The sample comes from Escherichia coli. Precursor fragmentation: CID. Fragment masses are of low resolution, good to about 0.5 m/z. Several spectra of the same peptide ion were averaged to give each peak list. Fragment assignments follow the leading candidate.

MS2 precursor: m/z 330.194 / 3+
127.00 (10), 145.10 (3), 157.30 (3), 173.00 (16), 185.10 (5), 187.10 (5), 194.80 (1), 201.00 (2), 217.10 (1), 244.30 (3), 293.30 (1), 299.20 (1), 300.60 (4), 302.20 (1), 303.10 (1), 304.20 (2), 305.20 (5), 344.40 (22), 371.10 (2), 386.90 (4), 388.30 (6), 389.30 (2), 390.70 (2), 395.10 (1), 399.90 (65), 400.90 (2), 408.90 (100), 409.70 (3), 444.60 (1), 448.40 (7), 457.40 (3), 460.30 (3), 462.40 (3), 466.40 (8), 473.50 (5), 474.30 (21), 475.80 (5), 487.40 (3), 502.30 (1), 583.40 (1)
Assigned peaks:
a2	145.10
b2	173.00
y4^2	244.30
y6^2	344.40
y3	388.30
y7-H2O^2	399.90
y7^2	408.90
y8^2	466.40
a5	474.30
y4	487.40
Best match: GDESLVIKK
P(correct): 0.99
Theoretical neutral mass: 987.5601 Da
Organism: Escherichia coli
Residues whose order the peaks leave open: S4-L5, I7-K9